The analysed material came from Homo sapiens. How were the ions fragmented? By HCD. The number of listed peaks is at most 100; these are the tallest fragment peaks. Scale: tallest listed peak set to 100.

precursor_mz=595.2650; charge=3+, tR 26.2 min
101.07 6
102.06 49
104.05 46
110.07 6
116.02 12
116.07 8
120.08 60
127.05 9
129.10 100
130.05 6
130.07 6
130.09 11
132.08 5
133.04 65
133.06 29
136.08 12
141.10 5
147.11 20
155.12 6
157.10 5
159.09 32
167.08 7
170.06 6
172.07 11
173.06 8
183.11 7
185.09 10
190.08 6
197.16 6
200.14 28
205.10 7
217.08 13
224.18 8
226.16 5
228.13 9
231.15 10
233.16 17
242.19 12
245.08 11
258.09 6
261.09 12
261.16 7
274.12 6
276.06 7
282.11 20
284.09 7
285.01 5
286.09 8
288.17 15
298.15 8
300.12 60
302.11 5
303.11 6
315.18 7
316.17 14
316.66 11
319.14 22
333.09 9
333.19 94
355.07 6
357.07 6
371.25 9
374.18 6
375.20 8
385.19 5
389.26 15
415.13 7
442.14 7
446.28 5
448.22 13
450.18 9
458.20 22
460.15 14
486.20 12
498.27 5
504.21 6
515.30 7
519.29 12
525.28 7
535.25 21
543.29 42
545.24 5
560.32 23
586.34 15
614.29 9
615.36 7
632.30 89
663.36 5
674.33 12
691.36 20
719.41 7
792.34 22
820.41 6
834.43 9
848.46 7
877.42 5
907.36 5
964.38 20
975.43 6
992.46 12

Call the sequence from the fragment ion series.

Precursor (3+) at m/z 595.2650: neutral mass 1782.773 Da.

Reading the y ions from the C-terminus, with water plus a proton (19.018) as the start:
y1 147.11: +128.09 = K
y2 333.19: +186.08 = W
y3 448.22: +115.03 = D
y4 535.25: +87.03 = S
y5 632.30: +97.05 = P
y6 792.34: +160.04 = C(+57.02)
y7 907.36: +115.02 = D
y8 964.38: +57.02 = G
Beyond the last y ion, up to the whole peptide (MH+): 819.40 = a gap (residues unknown)

From a start of one proton (1.007), the b ions read from the N-terminal end:
b2 242.19: +241.18 = a gap that could be K + L/I
b3 389.26: +147.07 = F
b4 446.28: +57.02 = G
b5 560.32: +114.04 = N
b6 691.36: +131.04 = M
b7 820.41: +129.05 = E
b8 877.42: +57.01 = G
b9 992.46: +115.04 = D

What the steps support is [241.18]FGNMEGDC[Carbamidomethyl]PSDWK; they leave the rest open.

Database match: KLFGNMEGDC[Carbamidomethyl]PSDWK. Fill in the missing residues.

KL accounts for the 241.18 gap (calc. 241.179).
Total: 1782.771 Da calculated, 1782.773 Da from the precursor.

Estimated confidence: 0.99
Annotation: {"102.06": "immonium E", "104.05": "immonium M", "120.08": "immonium F", "129.10": "y1-H2O", "130.09": "y1-NH3", "133.04": "immonium C(cam)", "147.11": "y1", "157.10": "int PS-CO", "159.09": "immonium W", "167.08": "int PS-H2O", "172.07": "int GN", "173.06": "int GD", "185.09": "int PS", "205.10": "int FG", "224.18": "b2-H2O", "233.16": "int LF-CO", "242.19": "b2", "258.09": "int C[Carbamidomethyl]P", "261.09": "int ME", "261.16": "int LF", "274.12": "int DW-CO", "276.06": "int DC[Carbamidomethyl]", "282.11": "int PSD-H2O", "300.12": "int PSD", "302.11": "int DW", "303.11": "int GNM", "315.18": "y2-H2O", "316.17": "y2-NH3", "316.66": "y5²⁺", "319.14": "int FGN", "333.09": "int GDC[Carbamidomethyl]", "333.19": "y2", "371.25": "b3-H2O", "389.26": "b3", "446.28": "b4", "448.22": "y3", "450.18": "int FGNM", "460.15": "int DC[Carbamidomethyl]PS", "486.20": "int PSDW", "535.25": "y4", "543.29": "b5-NH3", "560.32": "b5", "614.29": "y5-H2O", "632.30": "y5", "663.36": "a6", "674.33": "b6-NH3", "691.36": "b6", "792.34": "y6", "820.41": "b7", "877.42": "b8", "907.36": "y7", "964.38": "y8", "975.43": "b9-NH3", "992.46": "b9"}